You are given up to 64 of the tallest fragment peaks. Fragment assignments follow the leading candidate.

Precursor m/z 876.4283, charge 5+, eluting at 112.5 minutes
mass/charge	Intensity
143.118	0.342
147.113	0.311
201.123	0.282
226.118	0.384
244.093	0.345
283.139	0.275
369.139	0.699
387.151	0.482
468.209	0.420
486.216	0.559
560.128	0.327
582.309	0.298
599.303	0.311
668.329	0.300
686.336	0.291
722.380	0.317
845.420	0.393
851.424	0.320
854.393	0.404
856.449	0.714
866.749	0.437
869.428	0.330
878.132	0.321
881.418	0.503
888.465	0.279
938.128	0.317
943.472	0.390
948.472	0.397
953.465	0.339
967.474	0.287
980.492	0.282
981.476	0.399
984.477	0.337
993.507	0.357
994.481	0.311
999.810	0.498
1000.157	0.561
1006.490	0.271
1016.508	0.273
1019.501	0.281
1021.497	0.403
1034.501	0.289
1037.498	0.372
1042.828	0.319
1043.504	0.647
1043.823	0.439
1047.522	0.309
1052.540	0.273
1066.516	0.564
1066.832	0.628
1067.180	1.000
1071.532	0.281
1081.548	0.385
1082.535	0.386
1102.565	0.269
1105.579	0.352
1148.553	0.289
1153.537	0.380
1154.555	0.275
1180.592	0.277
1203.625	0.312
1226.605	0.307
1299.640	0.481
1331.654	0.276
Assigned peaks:
147.113,y1
283.139,internal GPQ
369.139,b3-H2O
387.151,b3
468.209,b4-H2O
486.216,b4
599.303,b5
668.329,b6-H2O
686.336,b6
856.449,b8
866.749,y23+++
869.428,y16++
999.810,y27+++
1042.828,y28+++
1066.516,y29+++
1081.548,b10
1203.625,y11
1299.640,y23++
What it could be:
- EEQVISLGPQVAEGENVFGVC(cam)HIFASFNDTFVHVTDLSGK picked at isotope +1 (likely)
- EEQVISLGPQ(deam)VAEGENVFGVC(cam)HIFASFNDTFVHVTDLSGK (unlikely)
- EEQVISLGPQVAEGEN(deam)VFGVC(cam)HIFASFNDTFVHVTDLSGK (unlikely)
From protein: Small ribosomal subunit protein uS11 (RPS14, P62263)
Residues: 11-50
Measured neutral mass: 4377.105 Da (M+1 peak)

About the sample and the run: The sample under study is from Homo sapiens. Experimental condition: strain: NB4; material: cells; medium: RPMI-1640; method: label-free nanoLC-MS/MS, Q Exactive, Top10 HCD. Digest: trypsin. Fragmentation technique: HCD.